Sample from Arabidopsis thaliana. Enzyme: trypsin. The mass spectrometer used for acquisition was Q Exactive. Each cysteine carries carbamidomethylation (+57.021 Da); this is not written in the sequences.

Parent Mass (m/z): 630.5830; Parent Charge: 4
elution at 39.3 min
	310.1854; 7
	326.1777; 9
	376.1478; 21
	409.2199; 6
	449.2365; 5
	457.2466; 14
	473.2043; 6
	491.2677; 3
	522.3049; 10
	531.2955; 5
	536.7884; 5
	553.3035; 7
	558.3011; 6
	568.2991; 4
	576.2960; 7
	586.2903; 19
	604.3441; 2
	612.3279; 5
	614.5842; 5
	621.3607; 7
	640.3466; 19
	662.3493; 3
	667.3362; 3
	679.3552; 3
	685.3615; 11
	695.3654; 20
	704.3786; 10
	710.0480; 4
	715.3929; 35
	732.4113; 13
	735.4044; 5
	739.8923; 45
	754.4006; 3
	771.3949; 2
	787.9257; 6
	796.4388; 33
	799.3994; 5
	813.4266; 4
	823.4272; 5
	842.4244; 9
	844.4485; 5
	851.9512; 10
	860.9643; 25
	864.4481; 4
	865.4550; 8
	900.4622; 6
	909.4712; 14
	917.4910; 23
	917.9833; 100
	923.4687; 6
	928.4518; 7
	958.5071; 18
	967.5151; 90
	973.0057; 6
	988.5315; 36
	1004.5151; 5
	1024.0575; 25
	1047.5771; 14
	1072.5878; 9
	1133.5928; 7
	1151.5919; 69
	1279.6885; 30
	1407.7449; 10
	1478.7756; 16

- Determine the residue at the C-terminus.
  K (lysine).

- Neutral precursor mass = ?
  Neutral mass: 2518.303 Da; formula: (m/z − 1.00728) × 4.

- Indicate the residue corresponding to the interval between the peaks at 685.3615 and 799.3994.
  The residue matching the gap of 114.0379 is asparagine (N), residue mass 114.0429.

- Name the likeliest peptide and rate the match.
  M[Oxidation]IDPIVNELAQKYAGQFKFYK (almost certain)

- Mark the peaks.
  457.2466 y3
473.2043 b4
531.2955 y13+++
553.3035 internal PIVNE
558.3011 a5
576.2960 y9++
586.2903 b5
612.3279 y15+++
614.5842 precursor-CH4SO++++
621.3607 b6-CH4SO
640.3466 y10++
685.3615 b6
704.3786 y11++
715.3929 y18+++
732.4113 y5
735.4044 b7-CH4SO
739.8923 y12++
787.9257 y13-NH3++
796.4388 y13++
799.3994 b7
851.9512 y14-H2O++
860.9643 y14++
864.4481 b8-CH4SO
900.4622 y7-NH3
909.4712 y15-NH3++
917.4910 y7
917.9833 y15++
928.4518 b8
958.5071 y16-H2O++
967.5151 y16++
988.5315 y8
1024.0575 y17++
1072.5878 y18++
1151.5919 y9
1279.6885 y10
1407.7449 y11
1478.7756 y12

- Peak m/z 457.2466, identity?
  m/z 457.2466 represents y3, namely the last 3 residues (FYK), charge 1+.